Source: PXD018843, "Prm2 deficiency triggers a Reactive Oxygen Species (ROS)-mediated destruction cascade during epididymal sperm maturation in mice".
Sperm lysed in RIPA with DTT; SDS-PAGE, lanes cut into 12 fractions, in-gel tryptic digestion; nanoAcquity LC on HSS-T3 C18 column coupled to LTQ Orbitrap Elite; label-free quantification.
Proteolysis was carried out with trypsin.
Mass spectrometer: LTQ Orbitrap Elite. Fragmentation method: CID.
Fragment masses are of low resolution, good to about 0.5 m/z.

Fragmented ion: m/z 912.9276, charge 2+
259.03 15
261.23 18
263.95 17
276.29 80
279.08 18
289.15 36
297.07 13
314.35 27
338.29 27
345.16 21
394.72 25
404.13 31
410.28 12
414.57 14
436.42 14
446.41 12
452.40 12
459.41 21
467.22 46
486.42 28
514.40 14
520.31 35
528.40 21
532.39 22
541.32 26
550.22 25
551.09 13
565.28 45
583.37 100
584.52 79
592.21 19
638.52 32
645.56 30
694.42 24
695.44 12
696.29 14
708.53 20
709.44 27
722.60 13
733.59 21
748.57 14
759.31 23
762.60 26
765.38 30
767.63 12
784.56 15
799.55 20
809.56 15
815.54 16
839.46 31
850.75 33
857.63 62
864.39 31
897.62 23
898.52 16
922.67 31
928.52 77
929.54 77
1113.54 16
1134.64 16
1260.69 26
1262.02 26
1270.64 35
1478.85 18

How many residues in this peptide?
Residue count: 15.

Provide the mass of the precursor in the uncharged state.
A neutral mass of 1823.841 Da follows from (m/z − 1.00728) × 2.

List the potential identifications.
IAEEINNIAYEM[Oxidation]ENR [99%]

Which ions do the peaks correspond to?
289.15 -> y2; 314.35 -> b3; 528.40 -> a5; 565.28 -> y4; 694.42 -> y5; 695.44 -> y5 isotope; 784.56 -> b7; 857.63 -> y6; 897.62 -> b8; 898.52 -> b8 isotope; 928.52 -> y7; 1113.54 -> b10-18; 1260.69 -> b11